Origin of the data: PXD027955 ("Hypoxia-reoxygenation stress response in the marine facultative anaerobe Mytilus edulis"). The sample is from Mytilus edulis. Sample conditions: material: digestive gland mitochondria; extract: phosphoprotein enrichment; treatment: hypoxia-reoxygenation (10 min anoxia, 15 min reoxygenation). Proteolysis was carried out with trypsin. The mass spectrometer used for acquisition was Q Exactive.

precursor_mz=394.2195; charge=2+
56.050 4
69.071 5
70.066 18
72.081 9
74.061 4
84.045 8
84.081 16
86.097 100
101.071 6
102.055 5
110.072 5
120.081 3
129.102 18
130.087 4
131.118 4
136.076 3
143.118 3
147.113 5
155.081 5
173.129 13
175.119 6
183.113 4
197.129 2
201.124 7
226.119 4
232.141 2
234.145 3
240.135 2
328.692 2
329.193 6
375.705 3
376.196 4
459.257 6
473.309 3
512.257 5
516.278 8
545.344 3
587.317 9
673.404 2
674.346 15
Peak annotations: 70.066 = immonium P, 84.045 = immonium Q-17, 84.081 = immonium K-17, 86.097 = immonium L/I, 101.071 = immonium Q, 129.102 = y1-18, 130.087 = y1-17, 147.113 = y1, 155.081 = int. GP, 173.129 = a2, 183.113 = b2-18, 201.124 = b2, 226.119 = int. PQ, 234.145 = y2, 459.257 = y4, 516.278 = y5, 587.317 = y6, 674.346 = y7
Likeliest peptide: ISAGPQSK
Confidence in the match: 99%
Runners-up: -
Modified residues: none | Precursor mass error: +1.1 ppm | Explained intensity: 74% | Cleavages seen: 6 of 7 | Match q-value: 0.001 | From protein: ADD (MEDL_12448, A0A8S3QPR8) | Observed mass: 786.424 Da | Residues the ladder does not order: P5-Q6